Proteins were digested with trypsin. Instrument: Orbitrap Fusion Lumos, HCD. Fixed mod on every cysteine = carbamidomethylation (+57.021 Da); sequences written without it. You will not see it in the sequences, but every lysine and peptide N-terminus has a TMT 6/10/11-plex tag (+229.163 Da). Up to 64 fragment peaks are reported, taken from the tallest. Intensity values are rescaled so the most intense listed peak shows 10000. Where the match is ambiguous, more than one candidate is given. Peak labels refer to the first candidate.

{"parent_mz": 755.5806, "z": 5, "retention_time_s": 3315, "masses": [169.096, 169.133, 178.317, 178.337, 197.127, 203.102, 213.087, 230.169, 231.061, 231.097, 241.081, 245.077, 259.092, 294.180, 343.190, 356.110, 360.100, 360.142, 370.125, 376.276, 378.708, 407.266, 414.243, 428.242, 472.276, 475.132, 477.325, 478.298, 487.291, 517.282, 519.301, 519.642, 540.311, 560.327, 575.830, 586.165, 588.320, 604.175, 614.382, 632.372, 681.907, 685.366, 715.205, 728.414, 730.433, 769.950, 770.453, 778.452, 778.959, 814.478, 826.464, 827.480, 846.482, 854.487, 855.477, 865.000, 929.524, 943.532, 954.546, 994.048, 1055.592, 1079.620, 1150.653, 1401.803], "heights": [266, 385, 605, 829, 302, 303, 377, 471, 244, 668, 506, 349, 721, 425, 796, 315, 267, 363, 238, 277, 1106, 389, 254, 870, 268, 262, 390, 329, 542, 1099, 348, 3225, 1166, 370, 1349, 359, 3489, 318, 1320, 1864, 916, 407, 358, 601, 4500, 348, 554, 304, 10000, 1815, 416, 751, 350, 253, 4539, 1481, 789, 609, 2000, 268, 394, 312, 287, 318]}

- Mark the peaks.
  376.276 is y1 +K | 477.325 is y2 +T | 614.382 is y3 +H | 826.464 is y5 +PD | 1079.620 is y7 +PR | 540.311 is y7²⁺ | 1150.653 is y8 +A | 575.830 is y8²⁺ | 632.372 is y9²⁺ +I | 681.907 is y10²⁺ +V | 730.433 is y11²⁺ +P | 487.291 is y11³⁺ | 778.959 is y12²⁺ +P | 519.642 is y12³⁺ | 814.478 is y13²⁺ +A | 865.000 is y14²⁺ +T | 929.524 is y15²⁺ +E | 994.048 is y16²⁺ +E | 517.282 is b3 +GTE | 588.320 is b4 +A | 685.366 is b5 +P | 855.477 is b7 +AV | 954.546 is b8 +V | 1055.592 is b9 +T | 769.950 is y12-H2O²⁺ | 770.453 is y12-NH3²⁺ | 560.327 is a4 | 827.480 is a7 | 169.096 is int AP | 169.133 is int PV-CO | 197.127 is int PV | 203.102 is int TE-CO | 213.087 is int PD | 231.061 is int DD | 231.097 is int TE | 241.081 is int EE-H2O | 245.077 is int ED | 259.092 is int EE | 294.180 is int PPV | 360.142 is int TEE | 407.266 is int PPVI | 475.132 is int EDDD | 230.169 is tag ion

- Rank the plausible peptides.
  {"GTEAPAVVTEEEDDDEETAPPVIAPRPDHTK": "99%"}

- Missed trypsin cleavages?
  Count: 0.

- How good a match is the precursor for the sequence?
  m/z calculated: 755.5810. Resulting error: -0.5 ppm.